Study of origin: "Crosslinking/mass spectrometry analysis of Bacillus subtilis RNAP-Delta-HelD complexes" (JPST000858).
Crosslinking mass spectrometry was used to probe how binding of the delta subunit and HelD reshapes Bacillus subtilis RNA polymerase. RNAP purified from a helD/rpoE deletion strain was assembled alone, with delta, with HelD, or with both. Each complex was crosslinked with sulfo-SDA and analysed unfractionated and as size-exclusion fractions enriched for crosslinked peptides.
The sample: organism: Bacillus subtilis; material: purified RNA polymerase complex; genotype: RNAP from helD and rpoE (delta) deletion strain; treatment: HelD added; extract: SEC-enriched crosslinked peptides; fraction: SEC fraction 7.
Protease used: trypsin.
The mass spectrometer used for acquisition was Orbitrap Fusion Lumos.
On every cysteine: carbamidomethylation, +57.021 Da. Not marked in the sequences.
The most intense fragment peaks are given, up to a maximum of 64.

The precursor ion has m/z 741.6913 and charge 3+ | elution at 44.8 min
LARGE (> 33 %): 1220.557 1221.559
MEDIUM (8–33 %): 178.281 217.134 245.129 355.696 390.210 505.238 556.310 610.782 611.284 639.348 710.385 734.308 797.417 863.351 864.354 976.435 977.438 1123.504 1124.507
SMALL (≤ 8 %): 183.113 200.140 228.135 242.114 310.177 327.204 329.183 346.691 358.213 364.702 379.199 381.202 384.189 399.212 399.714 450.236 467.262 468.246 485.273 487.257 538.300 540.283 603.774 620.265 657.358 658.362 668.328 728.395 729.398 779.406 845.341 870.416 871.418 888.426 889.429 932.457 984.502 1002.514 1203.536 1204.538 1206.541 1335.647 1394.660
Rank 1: QVVSAATACILFLENDDSNR (prob. 0.90)
Mods: only the fixed ones; Elemental formula: C93H151N27O34S; Precursor mass error: -5.2 ppm; Bonds covered: 7 of 19; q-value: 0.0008; Observed mass: 2222.052 Da
Matched peaks:
- a2, 200.140
- b2, 228.135
- b3-17, 310.177
- b3, 327.204
- b5-18, 467.262
- b5-17, 468.246
- b5, 485.273
- b6-18, 538.300
- b6, 556.310
- b7-18, 639.348
- b7, 657.358
- y11^2+, 668.328
- b8-18, 710.385
- b8, 728.395
- b9-18, 870.416
- b9, 888.426
- y11, 1335.647